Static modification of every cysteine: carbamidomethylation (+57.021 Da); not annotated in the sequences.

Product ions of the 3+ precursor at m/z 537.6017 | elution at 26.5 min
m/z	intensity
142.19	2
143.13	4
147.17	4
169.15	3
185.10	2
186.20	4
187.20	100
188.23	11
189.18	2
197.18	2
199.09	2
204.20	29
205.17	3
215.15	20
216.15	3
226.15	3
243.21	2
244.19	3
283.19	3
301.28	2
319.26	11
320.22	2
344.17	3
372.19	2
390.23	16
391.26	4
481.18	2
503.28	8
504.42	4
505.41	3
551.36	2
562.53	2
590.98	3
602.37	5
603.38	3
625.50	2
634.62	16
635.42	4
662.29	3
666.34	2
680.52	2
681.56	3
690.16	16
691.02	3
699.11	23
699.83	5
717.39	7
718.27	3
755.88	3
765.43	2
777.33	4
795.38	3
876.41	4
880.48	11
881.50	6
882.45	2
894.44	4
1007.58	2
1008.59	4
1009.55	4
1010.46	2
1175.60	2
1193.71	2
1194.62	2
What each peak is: 147.17 is y1 +K; 204.20 is y2 +G; 319.26 is y3 +D; 390.23 is y4 +A; 503.28 is y5 +I; 602.37 is y6 +V; 717.39 is y7 +D; 880.48 is y8 +Y; 1008.59 is y9 +K; 590.98 is y11 2+ +GD; 634.62 is y12 2+ +S; 699.11 is y13 2+ +E; 215.15 is b2 +TL; 344.17 is b3 +E; 894.44 is b8; 1009.55 is b9 +D; 186.20 is y2-H2O; 301.28 is y3-H2O; 690.16 is y13-H2O 2+; 876.41 is b8-H2O; 187.20 is a2; 391.26 is y4 13C; 718.27 is y7 13C; 881.50 is y8 13C; 1010.46 is b9 13C
Matches:
* TLESGDKYDVIADGK 0.99
Mods: none; Elemental formula: C69H111N17O27; Theoretical neutral mass: 1609.7835 Da; Precursor mass error: -0.2 ppm; Intensity explained: 74%; Bonds covered: 12 of 14; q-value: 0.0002; Organism: Homo sapiens; Order taken from the database: T1-L2, G5-D6

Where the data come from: Sampled organism(s): Homo sapiens. Experimental condition: material: skeletal muscle biopsy; clinical group: healthy (no neuromuscular disorder); extract: whole tissue protein lysate, tryptic digest. Proteins were digested with trypsin. How were the spectra acquired? On Orbitrap Fusion Lumos, using HCD. Fragment m/z values are accurate only to about 0.5.